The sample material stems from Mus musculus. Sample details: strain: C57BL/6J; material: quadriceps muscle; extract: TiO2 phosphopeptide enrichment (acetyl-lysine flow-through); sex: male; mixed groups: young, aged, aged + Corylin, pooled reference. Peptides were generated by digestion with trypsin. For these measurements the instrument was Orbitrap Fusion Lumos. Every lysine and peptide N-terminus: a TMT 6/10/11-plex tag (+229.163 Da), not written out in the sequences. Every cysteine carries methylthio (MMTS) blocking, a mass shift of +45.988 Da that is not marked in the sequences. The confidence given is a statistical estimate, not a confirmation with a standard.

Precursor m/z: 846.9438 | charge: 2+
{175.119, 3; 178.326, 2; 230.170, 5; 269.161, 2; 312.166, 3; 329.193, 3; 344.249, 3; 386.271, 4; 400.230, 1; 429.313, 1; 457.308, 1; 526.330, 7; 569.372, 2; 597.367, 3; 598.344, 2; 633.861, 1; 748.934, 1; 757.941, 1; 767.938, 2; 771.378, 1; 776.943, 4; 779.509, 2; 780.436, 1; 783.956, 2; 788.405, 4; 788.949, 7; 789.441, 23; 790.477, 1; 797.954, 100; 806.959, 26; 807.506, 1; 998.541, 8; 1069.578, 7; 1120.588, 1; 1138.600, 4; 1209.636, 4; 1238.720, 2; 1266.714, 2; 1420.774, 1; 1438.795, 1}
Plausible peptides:
#1 RAS(ph)APLPGFSAPGR: 99%
Calculated mass: 1691.8711 Da
Explained intensity: 66%
Bonds covered: 8 of 13
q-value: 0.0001
Source protein: Heat shock protein beta-6 (Hspb6, Q5EBG6)
Taxon: Mus musculus
Measured neutral mass: 1691.873 Da
Annotation:
m/z 797.954: precursor-H3PO4++
m/z 998.541: y10
m/z 526.330: b3-H3PO4
m/z 1069.578: y11
m/z 230.170: whole tag
m/z 386.271: b1
m/z 788.405: y8
m/z 1209.636: y13-H3PO4
m/z 1138.600: y12-H3PO4
m/z 312.166: y3-NH3
m/z 597.367: b4-H3PO4
m/z 329.193: y3
m/z 175.119: y1
m/z 598.344: b10-H3PO4++
m/z 1266.714: b11-H3PO4
m/z 457.308: b2
m/z 400.230: y4
m/z 807.506: b6-H3PO4
m/z 429.313: a2
m/z 633.861: b11-H3PO4++
m/z 771.378: y8-NH3